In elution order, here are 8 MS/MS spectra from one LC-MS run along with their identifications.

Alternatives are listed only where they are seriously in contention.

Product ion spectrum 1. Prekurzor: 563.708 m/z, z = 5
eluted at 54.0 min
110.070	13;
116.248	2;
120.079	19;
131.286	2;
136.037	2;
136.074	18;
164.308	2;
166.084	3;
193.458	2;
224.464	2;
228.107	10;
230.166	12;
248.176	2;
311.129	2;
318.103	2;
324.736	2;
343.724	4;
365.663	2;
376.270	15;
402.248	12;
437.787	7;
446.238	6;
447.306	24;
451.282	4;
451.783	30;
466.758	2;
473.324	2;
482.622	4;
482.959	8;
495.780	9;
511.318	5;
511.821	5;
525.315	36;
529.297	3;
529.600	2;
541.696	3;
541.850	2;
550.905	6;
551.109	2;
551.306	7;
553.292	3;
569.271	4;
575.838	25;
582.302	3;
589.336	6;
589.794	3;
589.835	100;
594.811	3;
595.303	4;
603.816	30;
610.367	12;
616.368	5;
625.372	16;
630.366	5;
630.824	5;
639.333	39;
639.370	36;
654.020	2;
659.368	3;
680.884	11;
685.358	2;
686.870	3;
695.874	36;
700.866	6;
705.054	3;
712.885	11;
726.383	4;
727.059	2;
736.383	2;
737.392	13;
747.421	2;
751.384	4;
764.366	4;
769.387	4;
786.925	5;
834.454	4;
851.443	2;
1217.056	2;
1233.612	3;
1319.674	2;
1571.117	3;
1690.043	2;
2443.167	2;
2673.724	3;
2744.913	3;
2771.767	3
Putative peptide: [TMT6plex]-TDK[TMT6plex]VFEVM[Oxidation]LATDRSHYAK[TMT6plex]
Estimated probability: 0.99
Could also be: none
PTMs: a TMT 6/10/11-plex tag on the N-terminus, a TMT 6/10/11-plex tag on K3, oxidation on M8 and a TMT 6/10/11-plex tag on K18
Matched intensity: 69%
Marked peaks:
110.070 → imm H
120.079 → imm F
136.074 → imm Y
230.166 → cleaved tag
376.270 → y(1)
402.248 → b(3) 2+
446.238 → b(2)
447.306 → y(2)
451.783 → b(4) 2+
495.780 → y(6) 2+
525.315 → b(5) 2+
550.905 → p-CH4SO 5+
551.109 → p-CH4SO 5+ 13C
553.292 → y(7) 2+
589.835 → b(6) 2+
594.811 → y(8)-H2O 2+
595.303 → y(8)-NH3 2+
603.816 → y(8) 2+
610.367 → y(3)
630.366 → b(7)-H2O 2+
630.824 → y(9)-NH3 2+
639.333 → y(9) 2+
639.370 → b(7) 2+
686.870 → y(10)-H2O 2+
695.874 → y(10) 2+
712.885 → b(8) 2+
737.392 → y(11)-CH4SO 2+
747.421 → y(4)
769.387 → y(11) 2+
834.454 → y(5)

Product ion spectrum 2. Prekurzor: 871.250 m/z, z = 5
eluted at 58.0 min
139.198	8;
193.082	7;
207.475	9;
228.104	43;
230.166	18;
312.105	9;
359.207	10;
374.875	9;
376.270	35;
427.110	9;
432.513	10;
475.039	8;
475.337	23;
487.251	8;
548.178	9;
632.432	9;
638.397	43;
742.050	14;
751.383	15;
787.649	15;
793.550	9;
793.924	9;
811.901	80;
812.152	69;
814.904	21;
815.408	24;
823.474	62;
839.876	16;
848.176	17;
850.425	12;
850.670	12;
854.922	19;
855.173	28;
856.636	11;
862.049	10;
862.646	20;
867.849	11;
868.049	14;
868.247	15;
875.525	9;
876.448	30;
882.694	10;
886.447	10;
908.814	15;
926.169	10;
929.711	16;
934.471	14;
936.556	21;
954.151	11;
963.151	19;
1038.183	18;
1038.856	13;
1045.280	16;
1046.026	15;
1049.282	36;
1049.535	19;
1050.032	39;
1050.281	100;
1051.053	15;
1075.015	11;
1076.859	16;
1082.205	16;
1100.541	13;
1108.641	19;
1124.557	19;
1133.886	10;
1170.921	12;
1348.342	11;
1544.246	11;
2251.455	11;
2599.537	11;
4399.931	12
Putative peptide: [TMT6plex]-ESAPVIREEATSELPGAERPGRPASSPQDATIGQYVK[TMT6plex]
Estimated probability: 0.90
Could also be: none
PTMs: a TMT 6/10/11-plex tag on the N-terminus and a TMT 6/10/11-plex tag on K37
Matched intensity: 27%
Marked peaks:
230.166 → cleaved tag
359.207 → b(1)
376.270 → y(1)
475.337 → y(2)
638.397 → y(3)
751.383 → b(19) 3+
814.904 → b(13) 2+
815.408 → b(13) 2+ 13C
823.474 → y(5)
867.849 → p-NH3 5+
868.049 → p-NH3 5+ 13C
868.247 → p-NH3 5+ 13C2
908.814 → y(24) 3+
936.556 → y(6)
1051.053 → y(18) 2+
1082.205 → b(29) 3+
1108.641 → y(8)

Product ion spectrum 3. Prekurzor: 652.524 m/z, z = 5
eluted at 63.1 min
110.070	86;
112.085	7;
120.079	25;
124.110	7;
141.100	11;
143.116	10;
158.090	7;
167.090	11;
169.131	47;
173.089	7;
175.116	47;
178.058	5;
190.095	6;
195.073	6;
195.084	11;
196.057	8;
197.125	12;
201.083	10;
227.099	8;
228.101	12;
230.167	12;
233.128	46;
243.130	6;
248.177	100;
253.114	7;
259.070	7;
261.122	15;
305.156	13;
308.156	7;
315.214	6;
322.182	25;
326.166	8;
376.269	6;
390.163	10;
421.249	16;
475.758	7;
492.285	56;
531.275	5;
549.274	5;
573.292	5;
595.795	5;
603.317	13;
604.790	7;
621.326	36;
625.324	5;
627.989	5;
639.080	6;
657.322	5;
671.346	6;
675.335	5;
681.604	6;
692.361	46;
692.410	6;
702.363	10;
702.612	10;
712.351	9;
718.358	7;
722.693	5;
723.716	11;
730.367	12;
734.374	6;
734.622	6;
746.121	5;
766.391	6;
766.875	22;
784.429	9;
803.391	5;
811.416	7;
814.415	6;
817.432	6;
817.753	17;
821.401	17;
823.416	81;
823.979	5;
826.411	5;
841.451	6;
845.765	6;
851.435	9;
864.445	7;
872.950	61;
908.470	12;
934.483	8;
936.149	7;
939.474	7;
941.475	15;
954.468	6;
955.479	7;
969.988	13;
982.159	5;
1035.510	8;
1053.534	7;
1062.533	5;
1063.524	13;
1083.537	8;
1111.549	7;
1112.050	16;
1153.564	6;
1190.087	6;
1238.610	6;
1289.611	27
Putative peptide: [TMT6plex]-M[Oxidation]LEM[Oxidation]GITGPEGHVLSRPEELEAEAVFR
Estimated probability: 0.99
Could also be: none
PTMs: a TMT 6/10/11-plex tag on the N-terminus, oxidation on M1 and oxidation on M4
Matched intensity: 56%
Marked peaks:
110.070 → imm H
112.085 → imm R-NH3
120.079 → imm F
158.090 → y(1)-NH3
167.090 → internal-GH-CO
173.089 → internal-EA-CO
175.116 → y(1)
195.084 → internal-GH
201.083 → internal-EA
227.099 → internal-PE
230.167 → cleaved tag
243.130 → internal-LE
305.156 → y(2)-NH3
322.182 → y(2)
390.163 → internal-LEM[Oxidation]
421.249 → y(3)
492.285 → y(4)
603.317 → y(5)-H2O
621.326 → y(5)
627.989 → y(16) 3+
657.322 → b(16) 3+
675.335 → y(6)-NH3
692.361 → y(6)
766.875 → y(13) 2+
803.391 → y(7)-H2O
814.415 → y(14)-H2O 2+
821.401 → y(7)
823.416 → y(14) 2+
864.445 → y(15)-NH3 2+
872.950 → y(15) 2+
934.483 → y(8)
941.475 → y(16) 2+
969.988 → y(17) 2+
1063.524 → y(9)
1111.549 → y(20) 2+
1112.050 → y(20) 2+ 13C
1153.564 → y(21)-NH3 2+
1238.610 → y(23)-NH3 2+
1289.611 → y(11)

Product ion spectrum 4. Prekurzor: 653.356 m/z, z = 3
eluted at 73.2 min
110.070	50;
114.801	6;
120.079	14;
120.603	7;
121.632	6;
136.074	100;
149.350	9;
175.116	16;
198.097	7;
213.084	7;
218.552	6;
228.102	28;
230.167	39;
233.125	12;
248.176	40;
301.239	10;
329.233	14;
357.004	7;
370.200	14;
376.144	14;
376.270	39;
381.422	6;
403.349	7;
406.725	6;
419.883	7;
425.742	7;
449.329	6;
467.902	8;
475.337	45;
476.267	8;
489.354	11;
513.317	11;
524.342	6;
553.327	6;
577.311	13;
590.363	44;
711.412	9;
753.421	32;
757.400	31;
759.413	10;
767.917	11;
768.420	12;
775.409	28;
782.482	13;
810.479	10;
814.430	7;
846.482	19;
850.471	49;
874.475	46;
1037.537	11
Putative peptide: [TMT6plex]-VM[Oxidation]TPTVYAPYDVK[TMT6plex]
Estimated probability: 0.99
Could also be: none
PTMs: a TMT 6/10/11-plex tag on the N-terminus, oxidation on M2 and a TMT 6/10/11-plex tag on K13
Matched intensity: 63%
Marked peaks:
136.074 → imm Y
230.167 → cleaved tag
301.239 → a(1)
329.233 → b(1)
376.144 → internal-PYD
376.270 → y(1)
425.742 → y(5) 2+
475.337 → y(2)
476.267 → b(2)
513.317 → b(3)-CH4SO
577.311 → b(3)
590.363 → y(3)
711.412 → b(5)-CH4SO
753.421 → y(4)
757.400 → b(5)-H2O
775.409 → b(5)
810.479 → b(6)-CH4SO
846.482 → a(6)
850.471 → y(5)
874.475 → b(6)
1037.537 → b(7)

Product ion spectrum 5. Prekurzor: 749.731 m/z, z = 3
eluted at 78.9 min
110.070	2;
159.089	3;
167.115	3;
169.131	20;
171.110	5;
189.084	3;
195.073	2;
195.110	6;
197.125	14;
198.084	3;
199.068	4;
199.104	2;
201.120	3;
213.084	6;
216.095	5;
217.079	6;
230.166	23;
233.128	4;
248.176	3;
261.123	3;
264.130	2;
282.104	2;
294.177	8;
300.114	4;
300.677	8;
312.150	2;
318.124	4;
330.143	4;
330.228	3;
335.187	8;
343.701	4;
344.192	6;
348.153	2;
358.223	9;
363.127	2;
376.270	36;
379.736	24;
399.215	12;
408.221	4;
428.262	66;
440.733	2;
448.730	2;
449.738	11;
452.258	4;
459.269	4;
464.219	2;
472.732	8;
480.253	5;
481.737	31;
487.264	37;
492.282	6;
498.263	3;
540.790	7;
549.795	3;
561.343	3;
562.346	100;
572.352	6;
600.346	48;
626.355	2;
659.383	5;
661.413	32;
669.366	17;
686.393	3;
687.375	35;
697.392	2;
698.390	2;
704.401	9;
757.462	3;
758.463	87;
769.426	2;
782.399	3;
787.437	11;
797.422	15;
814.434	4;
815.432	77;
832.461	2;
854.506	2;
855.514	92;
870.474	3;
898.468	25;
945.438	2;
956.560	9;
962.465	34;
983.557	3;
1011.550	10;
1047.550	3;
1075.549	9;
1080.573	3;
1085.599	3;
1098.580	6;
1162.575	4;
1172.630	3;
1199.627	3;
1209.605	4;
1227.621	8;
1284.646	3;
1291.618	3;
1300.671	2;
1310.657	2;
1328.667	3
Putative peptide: [TMT6plex]-QELSQM[Oxidation]LSETPPVWK[TMT6plex]
Estimated probability: 0.99
Could also be: none
PTMs: a TMT 6/10/11-plex tag on the N-terminus, oxidation on M6 and a TMT 6/10/11-plex tag on K15
Matched intensity: 82%
Marked peaks:
159.089 → imm W
167.115 → internal-PP-CO
169.131 → internal-PV-CO
171.110 → internal-TP-CO
189.084 → internal-SE-CO
195.110 → internal-PP
197.125 → internal-PV
198.084 → internal-SQ-H2O
199.068 → internal-SE-H2O
199.104 → internal-TP
201.120 → internal-LS
216.095 → internal-SQ
217.079 → internal-SE
230.166 → cleaved tag
233.128 → internal-M[Oxidation]L-CO
261.123 → internal-M[Oxidation]L
294.177 → internal-PPV
300.114 → internal-SET-H2O
318.124 → internal-SET
330.143 → internal-M[Oxidation]LS-H2O
330.228 → a(1)
348.153 → internal-M[Oxidation]LS
358.223 → b(1)
363.127 → internal-SQM[Oxidation]
376.270 → y(1)
379.736 → y(4) 2+
428.262 → y(5) 2+
459.269 → a(2)
480.253 → internal-PPVW
487.264 → b(2)
562.346 → y(2)
572.352 → a(3)
600.346 → b(3)
659.383 → a(4)
661.413 → y(3)
669.366 → b(4)-H2O
687.375 → b(4)
758.463 → y(4)
787.437 → a(5)
797.422 → b(5)-H2O
815.432 → b(5)
855.514 → y(5)
898.468 → b(6)-CH4SO
945.438 → b(6)-NH3
956.560 → y(6)
962.465 → b(6)
1011.550 → b(7)-CH4SO
1047.550 → a(7)
1075.549 → b(7)
1085.599 → y(7)
1098.580 → b(8)-CH4SO
1162.575 → b(8)
1172.630 → y(8)
1227.621 → b(9)-CH4SO
1291.618 → b(9)
1328.667 → b(10)-CH4SO

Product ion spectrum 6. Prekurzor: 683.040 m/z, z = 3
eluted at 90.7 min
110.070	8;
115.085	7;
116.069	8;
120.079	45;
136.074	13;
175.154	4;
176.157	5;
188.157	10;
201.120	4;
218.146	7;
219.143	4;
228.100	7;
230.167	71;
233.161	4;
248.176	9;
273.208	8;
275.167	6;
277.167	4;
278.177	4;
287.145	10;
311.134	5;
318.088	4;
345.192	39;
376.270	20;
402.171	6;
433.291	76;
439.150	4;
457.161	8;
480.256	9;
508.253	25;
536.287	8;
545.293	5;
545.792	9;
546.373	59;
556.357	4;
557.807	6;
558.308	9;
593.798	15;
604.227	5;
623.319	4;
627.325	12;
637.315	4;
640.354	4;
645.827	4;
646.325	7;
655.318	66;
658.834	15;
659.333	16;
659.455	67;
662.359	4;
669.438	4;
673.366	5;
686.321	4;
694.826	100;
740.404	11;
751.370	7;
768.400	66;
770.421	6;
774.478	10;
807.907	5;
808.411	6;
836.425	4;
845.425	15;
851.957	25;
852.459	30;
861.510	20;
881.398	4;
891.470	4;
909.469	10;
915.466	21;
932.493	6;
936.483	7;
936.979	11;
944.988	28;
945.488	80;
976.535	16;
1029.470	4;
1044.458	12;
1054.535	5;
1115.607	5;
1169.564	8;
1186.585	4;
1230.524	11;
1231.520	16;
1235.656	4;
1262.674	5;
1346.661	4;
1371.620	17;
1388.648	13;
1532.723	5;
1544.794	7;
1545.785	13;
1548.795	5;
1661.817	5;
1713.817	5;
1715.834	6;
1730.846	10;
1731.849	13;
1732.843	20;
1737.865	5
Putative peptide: [TMT6plex]-DYFLFRDSDILGK[TMT6plex]
Estimated probability: 0.99
Could also be: none
PTMs: a TMT 6/10/11-plex tag on the N-terminus and a TMT 6/10/11-plex tag on K13
Matched intensity: 64%
Marked peaks:
120.079 → imm F
136.074 → imm Y
230.167 → cleaved tag
311.134 → internal-YF
318.088 → internal-DSD
345.192 → b(1)
376.270 → y(1)
433.291 → y(2)
480.256 → a(2)
508.253 → b(2)
536.287 → b(6) 2+
546.373 → y(3)
558.308 → y(8)-NH3 2+
593.798 → b(7) 2+
627.325 → a(3)
637.315 → b(8) 2+
640.354 → y(9) 2+
655.318 → b(3)
659.455 → y(4)
694.826 → b(9) 2+
740.404 → a(4)
751.370 → b(10) 2+
768.400 → b(4)
770.421 → y(11) 2+
774.478 → y(5)
807.907 → b(11) 2+
808.411 → b(11) 2+ 13C
836.425 → b(12) 2+
851.957 → y(12) 2+
852.459 → y(12) 2+ 13C
861.510 → y(6)
915.466 → b(5)
976.535 → y(7)
1054.535 → b(6)-NH3
1115.607 → y(8)-NH3
1169.564 → b(7)-NH3
1186.585 → b(7)
1262.674 → y(9)-NH3
1371.620 → b(9)-NH3
1388.648 → b(9)

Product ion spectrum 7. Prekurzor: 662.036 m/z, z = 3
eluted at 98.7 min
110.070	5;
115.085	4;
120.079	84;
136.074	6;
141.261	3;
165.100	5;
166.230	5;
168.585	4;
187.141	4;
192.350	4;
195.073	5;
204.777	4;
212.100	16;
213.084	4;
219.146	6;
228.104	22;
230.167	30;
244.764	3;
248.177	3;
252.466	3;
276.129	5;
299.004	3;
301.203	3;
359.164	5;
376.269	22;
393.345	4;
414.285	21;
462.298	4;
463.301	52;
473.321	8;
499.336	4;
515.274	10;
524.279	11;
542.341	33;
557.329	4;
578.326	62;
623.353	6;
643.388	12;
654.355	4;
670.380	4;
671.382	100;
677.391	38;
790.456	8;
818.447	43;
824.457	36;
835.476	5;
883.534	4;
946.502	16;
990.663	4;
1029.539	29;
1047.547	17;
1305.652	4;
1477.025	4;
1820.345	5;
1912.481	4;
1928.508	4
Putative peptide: [TMT6plex]-AIQEFQTLFVDSK[TMT6plex]
Estimated probability: 0.99
Could also be: none
PTMs: a TMT 6/10/11-plex tag on the N-terminus and a TMT 6/10/11-plex tag on K13
Matched intensity: 75%
Marked peaks:
120.079 → imm F
230.167 → cleaved tag
276.129 → internal-FQ
301.203 → b(1)
376.269 → y(1)
414.285 → b(2)
463.301 → y(2)
542.341 → b(3)
578.326 → y(3)
643.388 → a(4)
654.355 → b(4)-NH3
671.382 → b(4)
677.391 → y(4)
790.456 → a(5)
818.447 → b(5)
824.457 → y(5)
946.502 → b(6)
1029.539 → b(7)-H2O
1047.547 → b(7)

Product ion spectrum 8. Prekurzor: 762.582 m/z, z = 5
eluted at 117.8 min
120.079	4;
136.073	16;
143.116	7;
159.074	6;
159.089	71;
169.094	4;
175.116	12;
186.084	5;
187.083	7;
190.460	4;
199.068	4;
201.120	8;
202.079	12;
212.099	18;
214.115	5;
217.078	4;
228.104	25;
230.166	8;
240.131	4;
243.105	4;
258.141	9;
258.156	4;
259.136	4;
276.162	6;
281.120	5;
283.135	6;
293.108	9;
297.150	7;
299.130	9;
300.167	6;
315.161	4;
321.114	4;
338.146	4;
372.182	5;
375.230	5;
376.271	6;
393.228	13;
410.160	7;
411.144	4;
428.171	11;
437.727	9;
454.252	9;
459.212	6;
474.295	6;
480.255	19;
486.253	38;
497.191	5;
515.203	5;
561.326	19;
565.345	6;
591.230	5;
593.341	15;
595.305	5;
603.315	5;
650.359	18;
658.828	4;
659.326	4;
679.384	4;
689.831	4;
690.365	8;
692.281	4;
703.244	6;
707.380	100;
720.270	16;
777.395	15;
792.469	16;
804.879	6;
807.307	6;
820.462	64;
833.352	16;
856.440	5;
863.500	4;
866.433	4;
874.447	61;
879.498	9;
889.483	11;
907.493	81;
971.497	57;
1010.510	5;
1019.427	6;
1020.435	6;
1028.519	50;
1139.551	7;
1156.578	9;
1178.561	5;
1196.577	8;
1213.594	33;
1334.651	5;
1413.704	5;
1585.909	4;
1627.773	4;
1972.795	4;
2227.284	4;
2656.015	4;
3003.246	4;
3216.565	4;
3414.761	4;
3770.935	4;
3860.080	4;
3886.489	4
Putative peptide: [TMT6plex]-YSIGGLSPNSEYEIWVSAVNSIGQGPPSESVVTR
Estimated probability: 0.99
Could also be: none
PTMs: a TMT 6/10/11-plex tag on the N-terminus
Matched intensity: 81%
Marked peaks:
136.073 → imm Y
159.074 → internal-SA
159.089 → imm W
175.116 → y(1)
186.084 → internal-GQ
199.068 → internal-SE-H2O
201.120 → internal-SI
202.079 → internal-NS
212.099 → internal-PN
214.115 → internal-VN
217.078 → internal-SE
230.166 → cleaved tag
240.131 → internal-SIG-H2O
243.105 → internal-GQG
258.141 → internal-SIG
259.136 → y(2)-NH3
276.162 → y(2)
281.120 → internal-SPN-H2O
283.135 → internal-QGP
293.108 → internal-EY
297.150 → internal-NSI-H2O
299.130 → internal-SPN
300.167 → internal-IW
315.161 → internal-NSI
372.182 → internal-SAVN
375.230 → y(3)
393.228 → b(1)
428.171 → internal-PNSE
437.727 → y(8) 2+
474.295 → y(4)
480.255 → b(2)
486.253 → y(9) 2+
561.326 → y(5)
565.345 → a(3)
591.230 → internal-PNSEY
593.341 → b(3)
650.359 → b(4)
679.384 → a(5)
690.365 → y(6)
707.380 → b(5)
720.270 → internal-PNSEYE
777.395 → y(7)
792.469 → a(6)
820.462 → b(6)
856.440 → y(8)-H2O
874.447 → y(8)
879.498 → a(7)
889.483 → b(7)-H2O
907.493 → b(7)
971.497 → y(9)
1010.510 → y(10)-H2O
1028.519 → y(10)
1139.551 → y(11)-NH3
1156.578 → y(11)
1196.577 → y(12)-NH3
1213.594 → y(12)
1334.651 → b(11)
1413.704 → y(14)

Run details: The sample was taken from Mus musculus. Cleaved with trypsin. MS2 spectra: HCD, acquired on Orbitrap Exploris 240.